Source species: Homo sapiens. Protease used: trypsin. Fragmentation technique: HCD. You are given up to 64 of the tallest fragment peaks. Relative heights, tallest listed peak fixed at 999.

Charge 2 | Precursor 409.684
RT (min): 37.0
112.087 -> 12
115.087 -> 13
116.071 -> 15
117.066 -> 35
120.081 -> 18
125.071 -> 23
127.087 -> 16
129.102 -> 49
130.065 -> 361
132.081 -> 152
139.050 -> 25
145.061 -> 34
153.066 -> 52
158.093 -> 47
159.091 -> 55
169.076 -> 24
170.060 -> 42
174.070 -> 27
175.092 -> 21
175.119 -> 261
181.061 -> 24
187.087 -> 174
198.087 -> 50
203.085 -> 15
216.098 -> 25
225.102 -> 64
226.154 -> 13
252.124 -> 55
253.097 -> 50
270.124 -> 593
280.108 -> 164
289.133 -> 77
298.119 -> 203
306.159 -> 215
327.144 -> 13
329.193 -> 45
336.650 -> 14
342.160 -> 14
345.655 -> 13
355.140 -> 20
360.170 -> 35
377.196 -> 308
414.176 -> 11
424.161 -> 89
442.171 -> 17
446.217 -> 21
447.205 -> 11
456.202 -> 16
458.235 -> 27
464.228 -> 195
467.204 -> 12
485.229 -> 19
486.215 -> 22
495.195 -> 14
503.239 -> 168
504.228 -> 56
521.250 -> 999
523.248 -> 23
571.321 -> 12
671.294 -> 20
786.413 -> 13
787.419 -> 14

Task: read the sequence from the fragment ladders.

The neutral mass is 817.353 Da for the 2+ precursor at m/z 409.684.

y series, C-terminal end first, starting from the mass of water plus a proton (19.018):
y1 175.119: +156.101 = R
y2 306.159: +131.040 = M
y3 377.196: +71.037 = A
y4 464.228: +87.032 = S
y5 521.250: +57.022 = G
What is left from the last y ion to MH+: 297.11 = a gap (residues unknown)

Take a proton (1.007) as the start and read the b series from the N-terminus:
b? 298.119: +297.112 = a gap (residues unknown)
b? 355.140: +57.021 = G
b? 442.171: +87.031 = S
End of the b ladder to MH+ - H2O: 358.18 = a gap (residues unknown)

So far the sequence reads [297.112 Da]GSAMR, with masses in place of the unread parts.

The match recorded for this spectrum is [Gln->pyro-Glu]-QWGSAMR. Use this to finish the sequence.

[Gln->pyro-Glu]-QW weighs 297.111, for the gap of 297.112.
Calculated mass 817.354 Da; observed 817.353 Da.

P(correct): 99%
Explained peaks: 112.087 = Imm-R-NH3; 117.066 = int. GS-CO; 145.061 = int. GS; 158.093 = y(1)-NH3; 159.091 = Imm-W; 175.092 = int. AM-CO; 175.119 = y(1); 198.087 = int. GSA-H2O; 203.085 = int. AM; 216.098 = int. GSA; 252.124 = y(5)-H2O++; 270.124 = a(2); 280.108 = b(2)-H2O; 289.133 = y(2)-NH3; 298.119 = b(2); 306.159 = y(2); 327.144 = a(3); 345.655 = y(6)-NH3++; 355.140 = b(3); 360.170 = y(3)-NH3; 377.196 = y(3); 414.176 = a(4); 424.161 = b(4)-H2O; 442.171 = b(4); 446.217 = y(4)-H2O; 447.205 = y(4)-NH3; 464.228 = y(4); 495.195 = b(5)-H2O; 503.239 = y(5)-H2O; 504.228 = y(5)-NH3; 521.250 = y(5)